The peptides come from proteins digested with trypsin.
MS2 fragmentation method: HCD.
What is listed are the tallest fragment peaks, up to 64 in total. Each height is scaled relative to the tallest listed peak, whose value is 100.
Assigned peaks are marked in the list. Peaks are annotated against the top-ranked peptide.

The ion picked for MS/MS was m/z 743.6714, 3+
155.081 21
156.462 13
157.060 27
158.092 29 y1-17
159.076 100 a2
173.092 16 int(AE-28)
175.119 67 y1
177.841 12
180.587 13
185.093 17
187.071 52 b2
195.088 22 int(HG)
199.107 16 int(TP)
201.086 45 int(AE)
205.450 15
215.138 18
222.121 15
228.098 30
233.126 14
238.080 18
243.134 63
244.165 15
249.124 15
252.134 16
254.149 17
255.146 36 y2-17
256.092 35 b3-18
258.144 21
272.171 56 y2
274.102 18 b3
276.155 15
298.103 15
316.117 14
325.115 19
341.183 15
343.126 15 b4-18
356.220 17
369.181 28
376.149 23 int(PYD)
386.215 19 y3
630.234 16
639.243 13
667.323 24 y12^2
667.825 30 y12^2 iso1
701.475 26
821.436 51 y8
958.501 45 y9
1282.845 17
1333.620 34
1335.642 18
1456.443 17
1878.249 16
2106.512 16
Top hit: DASSAEFSTPYDHGAGHINPR
Estimated confidence: 90%
Elemental formula: C95H137N29O34 | Calculated mass: 2227.9883 Da | Mass error: +1.8 ppm | Cleavages seen: 8 of 20